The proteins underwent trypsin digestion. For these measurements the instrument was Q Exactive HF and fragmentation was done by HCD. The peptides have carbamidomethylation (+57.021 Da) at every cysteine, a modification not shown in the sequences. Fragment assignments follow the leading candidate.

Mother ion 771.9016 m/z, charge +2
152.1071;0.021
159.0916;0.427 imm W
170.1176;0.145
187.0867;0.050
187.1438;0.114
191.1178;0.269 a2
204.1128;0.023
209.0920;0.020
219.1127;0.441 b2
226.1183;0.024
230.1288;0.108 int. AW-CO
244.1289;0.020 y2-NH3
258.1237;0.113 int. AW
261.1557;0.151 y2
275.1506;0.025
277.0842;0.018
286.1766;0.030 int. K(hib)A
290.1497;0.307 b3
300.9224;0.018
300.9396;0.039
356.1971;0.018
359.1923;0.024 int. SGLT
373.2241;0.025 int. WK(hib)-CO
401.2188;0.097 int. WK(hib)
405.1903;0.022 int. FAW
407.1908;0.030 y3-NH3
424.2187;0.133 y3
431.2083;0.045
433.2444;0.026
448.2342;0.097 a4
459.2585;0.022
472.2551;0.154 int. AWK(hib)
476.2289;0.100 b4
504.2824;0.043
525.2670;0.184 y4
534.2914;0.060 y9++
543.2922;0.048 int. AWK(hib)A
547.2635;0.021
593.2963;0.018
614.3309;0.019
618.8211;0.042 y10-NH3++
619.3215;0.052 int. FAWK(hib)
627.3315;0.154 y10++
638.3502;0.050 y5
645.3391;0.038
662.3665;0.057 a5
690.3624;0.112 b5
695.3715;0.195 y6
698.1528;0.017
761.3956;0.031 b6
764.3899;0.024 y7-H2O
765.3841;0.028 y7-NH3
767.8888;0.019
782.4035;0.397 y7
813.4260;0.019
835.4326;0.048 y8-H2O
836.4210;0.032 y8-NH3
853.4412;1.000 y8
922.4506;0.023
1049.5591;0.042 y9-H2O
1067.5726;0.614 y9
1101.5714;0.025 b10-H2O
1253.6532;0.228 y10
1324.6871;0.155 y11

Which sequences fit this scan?
AFAWK(hib)ASGLTYNK (prob. 90%)